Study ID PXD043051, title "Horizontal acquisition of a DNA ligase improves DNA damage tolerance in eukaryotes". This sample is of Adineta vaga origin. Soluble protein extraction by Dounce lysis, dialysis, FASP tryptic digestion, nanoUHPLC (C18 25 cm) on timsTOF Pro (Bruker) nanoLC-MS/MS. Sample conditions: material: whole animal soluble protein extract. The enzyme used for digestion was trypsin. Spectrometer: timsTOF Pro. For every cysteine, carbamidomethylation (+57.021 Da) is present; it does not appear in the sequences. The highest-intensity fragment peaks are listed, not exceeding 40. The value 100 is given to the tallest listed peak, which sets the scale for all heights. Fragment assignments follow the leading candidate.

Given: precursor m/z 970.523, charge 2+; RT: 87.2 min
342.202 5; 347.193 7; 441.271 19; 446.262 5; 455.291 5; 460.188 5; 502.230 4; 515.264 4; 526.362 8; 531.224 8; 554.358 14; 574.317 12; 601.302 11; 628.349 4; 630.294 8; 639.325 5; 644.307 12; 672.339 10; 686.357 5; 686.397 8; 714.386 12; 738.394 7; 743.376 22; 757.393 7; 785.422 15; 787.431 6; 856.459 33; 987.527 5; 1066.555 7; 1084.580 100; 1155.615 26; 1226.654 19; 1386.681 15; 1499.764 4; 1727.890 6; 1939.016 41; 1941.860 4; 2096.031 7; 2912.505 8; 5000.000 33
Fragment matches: 347.193 = y3+ +AEK, 446.262 = y4+ +V, 574.317 = y5+ +Q, 987.527 = y9+, 1084.580 = y10+ +P, 1155.615 = y11+ +A, 1226.654 = y12+ +A, 1386.681 = y13+ +C, 1499.764 = y14+ +L, 1727.890 = y16+ +ID, 441.271 = b4+, 554.358 = b5+ +L, 714.386 = b6+ +C, 785.422 = b7+ +A, 856.459 = b8+ +A, 526.362 = a5+, 342.202 = internal LID, 460.188 = internal DLCA, 502.230 = internal IDLC, 639.325 = internal PGGWLQ
Rank 1: VLIDLCAAPGGWLQVAEK - 0.99
PTMs: only the fixed ones
Formula: C88H142N22O25S
Explained intensity: 60%
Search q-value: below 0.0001
Measured neutral mass: 1939.031 Da
Residues whose order the peaks leave open: V1-L2, I3-D4, G10-L13, A16-K18